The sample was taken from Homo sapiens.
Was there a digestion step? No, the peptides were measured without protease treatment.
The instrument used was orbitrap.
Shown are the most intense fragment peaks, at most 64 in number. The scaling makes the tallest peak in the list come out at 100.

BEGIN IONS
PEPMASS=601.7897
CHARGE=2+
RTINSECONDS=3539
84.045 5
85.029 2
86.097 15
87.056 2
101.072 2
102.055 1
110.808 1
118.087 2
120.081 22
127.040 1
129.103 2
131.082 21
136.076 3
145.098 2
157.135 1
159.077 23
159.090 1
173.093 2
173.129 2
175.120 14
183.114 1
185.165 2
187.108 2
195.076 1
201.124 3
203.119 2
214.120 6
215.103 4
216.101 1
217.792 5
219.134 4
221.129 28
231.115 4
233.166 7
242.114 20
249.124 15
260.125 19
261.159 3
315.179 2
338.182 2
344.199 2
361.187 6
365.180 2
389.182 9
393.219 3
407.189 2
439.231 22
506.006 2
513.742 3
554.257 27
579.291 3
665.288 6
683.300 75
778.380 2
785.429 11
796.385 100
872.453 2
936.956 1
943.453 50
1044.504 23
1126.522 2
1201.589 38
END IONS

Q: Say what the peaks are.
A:
ion	m/z
y1	175.120
y2	338.182
y3	439.231
y4	554.257
y5	683.300
y6	796.385
y7	943.453
y8	1044.504
b2	159.077
b3	260.125
b4	407.189
y5-H2O	665.288
y6-H2O	778.380
b3-H2O	242.114
b4-H2O	389.182
a2	131.082
int AT-CO	145.098
int AT	173.093
int TF-CO	221.129
int TF-H2O	231.115
int FL-CO	233.166
int TF	249.124
int FL	261.159
immonium E-H2O	84.045
immonium L/I	86.097
immonium E	102.055
immonium F	120.081
immonium Y	136.076

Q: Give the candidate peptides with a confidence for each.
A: SATFLEDTYR
Confidence: 0.99